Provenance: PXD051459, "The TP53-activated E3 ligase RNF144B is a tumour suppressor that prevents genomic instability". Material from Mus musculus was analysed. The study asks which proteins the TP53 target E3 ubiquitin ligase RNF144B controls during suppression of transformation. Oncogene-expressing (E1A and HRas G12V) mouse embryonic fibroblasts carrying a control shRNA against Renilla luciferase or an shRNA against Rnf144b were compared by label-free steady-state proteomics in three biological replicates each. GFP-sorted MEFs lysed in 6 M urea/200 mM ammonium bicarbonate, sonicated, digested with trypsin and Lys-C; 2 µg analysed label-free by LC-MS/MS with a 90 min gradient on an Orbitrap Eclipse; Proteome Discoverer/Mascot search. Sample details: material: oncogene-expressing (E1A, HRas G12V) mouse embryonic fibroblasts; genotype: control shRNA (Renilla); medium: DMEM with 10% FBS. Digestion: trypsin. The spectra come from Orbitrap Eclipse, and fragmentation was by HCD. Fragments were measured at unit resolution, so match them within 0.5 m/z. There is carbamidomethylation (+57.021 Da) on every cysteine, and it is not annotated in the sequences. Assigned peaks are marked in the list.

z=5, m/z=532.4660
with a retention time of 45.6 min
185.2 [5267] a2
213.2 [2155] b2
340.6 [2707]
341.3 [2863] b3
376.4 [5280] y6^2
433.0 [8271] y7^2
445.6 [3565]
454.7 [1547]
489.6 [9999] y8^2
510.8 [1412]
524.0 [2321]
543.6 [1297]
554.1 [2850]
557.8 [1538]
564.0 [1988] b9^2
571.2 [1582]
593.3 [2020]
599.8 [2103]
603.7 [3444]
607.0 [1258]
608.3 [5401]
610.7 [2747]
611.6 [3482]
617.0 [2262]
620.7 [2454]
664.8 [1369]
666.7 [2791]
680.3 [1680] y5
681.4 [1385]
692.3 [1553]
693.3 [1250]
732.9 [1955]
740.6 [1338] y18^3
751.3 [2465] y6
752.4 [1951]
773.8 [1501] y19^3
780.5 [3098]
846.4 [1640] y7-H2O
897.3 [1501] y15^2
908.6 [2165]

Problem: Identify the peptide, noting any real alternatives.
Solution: VLQVECHPYLAQNELIAHCHAR, probability 0.99

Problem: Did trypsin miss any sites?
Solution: The peptide contains none.

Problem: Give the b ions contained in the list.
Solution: b2, b3 and b9.

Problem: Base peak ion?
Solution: The signal at m/z 489.6 corresponds to y8^2, namely the last 8 residues (LIAHCHAR), charge 2+.